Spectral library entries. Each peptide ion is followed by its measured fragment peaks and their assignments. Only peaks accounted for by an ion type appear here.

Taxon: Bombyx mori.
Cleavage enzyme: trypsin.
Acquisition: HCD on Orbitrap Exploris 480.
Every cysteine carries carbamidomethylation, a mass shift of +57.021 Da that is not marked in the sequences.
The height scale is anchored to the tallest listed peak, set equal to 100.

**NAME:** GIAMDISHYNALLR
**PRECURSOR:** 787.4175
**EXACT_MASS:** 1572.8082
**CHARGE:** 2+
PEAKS
[171.113, 60.4] <b2>
[175.120, 54.4] <y1>
[242.151, 62.0] <b3>
[318.113, 31.7] <int AMD>
[749.431, 48.4] <y6>
[886.491, 46.4] <y7>
[973.525, 100.0] <y8>
[1201.636, 49.1] <y10>
Reliability: 90%

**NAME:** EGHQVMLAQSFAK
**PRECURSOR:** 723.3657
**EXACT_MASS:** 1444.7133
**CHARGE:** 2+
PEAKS
[218.151, 49.6] <y2>
[266.124, 32.7] <int HQ>
[306.119, 46.7] <b3-H2O>
[323.147, 26.2] <int GHQ>
[324.131, 95.5] <b3>
[365.224, 25.4] <y3>
[434.178, 46.0] <b4-H2O>
[452.189, 52.0] <b4>
[452.254, 38.2] <y4>
[533.244, 27.5] <b5-H2O>
[551.258, 46.0] <b5>
[580.313, 19.9] <y5>
[630.334, 35.4] <y11++>
[651.349, 45.9] <y6>
[682.298, 22.0] <b6>
[714.363, 23.3] <precursor-H2O++>
[714.863, 24.4] <precursor-H2O++ isotope>
[764.432, 38.3] <y7>
[795.387, 26.9] <b7>
[866.425, 27.3] <b8>
[895.474, 100.0] <y8>
[994.540, 91.8] <y9>
[1105.577, 27.2] <y10-NH3>
[1122.600, 52.7] <y10>
Reliability: 99%

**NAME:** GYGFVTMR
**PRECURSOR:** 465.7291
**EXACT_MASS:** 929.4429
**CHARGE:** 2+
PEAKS
[120.081, 100.0] <immonium F>
[136.076, 96.7] <immonium Y>
[158.093, 4.7] <y1-NH3>
[175.119, 22.1] <y1>
[177.102, 9.8] <int GF-CO>
[193.098, 84.8] <a2>
[205.098, 6.1] <int GF>
[221.093, 16.4] <b2>
[278.114, 9.6] <b3>
[289.133, 4.2] <y2-NH3>
[390.182, 5.6] <y3-NH3>
[407.208, 16.6] <y3>
[456.724, 5.9] <precursor-H2O++>
[506.277, 26.4] <y4>
[653.347, 11.1] <y5>
[710.367, 72.3] <y6>
Reliability: 99%

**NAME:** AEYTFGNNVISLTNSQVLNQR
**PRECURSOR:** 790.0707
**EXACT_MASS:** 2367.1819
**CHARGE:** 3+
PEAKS
[173.093, 54.3] <a2>
[175.120, 76.4] <y1>
[201.087, 81.5] <b2>
[417.218, 60.3] <y3>
[530.309, 100.0] <y4>
[629.378, 81.2] <y5>
[757.438, 45.8] <y6>
[844.470, 58.5] <y7>
[958.514, 84.3] <y8>
[996.448, 33.0] <b9>
[1042.522, 46.3] <y9-NH3>
[1059.560, 93.3] <y9>
[1242.653, 36.0] <y11-NH3>
[1259.673, 89.2] <y11>
[1372.752, 36.8] <y12>
Reliability: 99%

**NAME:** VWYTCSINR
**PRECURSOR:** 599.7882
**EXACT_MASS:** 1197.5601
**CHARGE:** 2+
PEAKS
[136.076, 14.3] <immonium Y>
[159.092, 15.5] <immonium W>
[175.119, 8.9] <y1>
[237.124, 4.1] <int YT-CO>
[258.161, 30.1] <a2>
[265.119, 2.7] <int YT>
[272.137, 3.4] <y2-NH3>
[286.156, 27.1] <b2>
[289.163, 3.4] <y2>
[402.247, 2.1] <y3>
[489.280, 7.2] <y4>
[649.311, 16.7] <y5>
[750.359, 43.6] <y6>
[895.413, 6.9] <y7-H2O>
[896.401, 5.2] <y7-NH3>
[913.422, 100.0] <y7>
[1099.502, 9.4] <y8>
Reliability: 99%

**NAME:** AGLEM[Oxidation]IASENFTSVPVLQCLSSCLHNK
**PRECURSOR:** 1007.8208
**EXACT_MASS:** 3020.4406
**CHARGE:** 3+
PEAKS
[242.151, 11.1] <b3>
[261.158, 10.5] <y2>
[277.086, 8.1] <int EM[Oxidation]>
[310.214, 8.5] <int PVL>
[371.192, 6.4] <b4>
[390.170, 6.6] <int LEM[Oxidation]>
[398.216, 8.4] <y3>
[438.271, 6.9] <int PVLQ>
[454.232, 7.2] <b5-CH4SO>
[518.231, 13.7] <b5>
[567.318, 10.4] <b6-CH4SO>
[603.323, 8.7] <a6>
[631.320, 9.4] <b6>
[680.335, 6.3] <y11++>
[702.354, 11.1] <b7>
[758.363, 9.3] <y6>
[778.392, 31.3] <y13++>
[845.396, 18.5] <y7>
[958.479, 11.9] <y8>
[1032.469, 10.2] <b10>
[1118.512, 22.5] <y9>
[1179.544, 6.7] <b11>
[1229.548, 9.6] <y10-NH3>
[1246.571, 17.7] <y10>
[1359.659, 20.1] <y11>
[1538.756, 9.3] <y13-NH3>
[1555.778, 100.0] <y13>
[1654.854, 6.3] <y14>
Reliability: 99%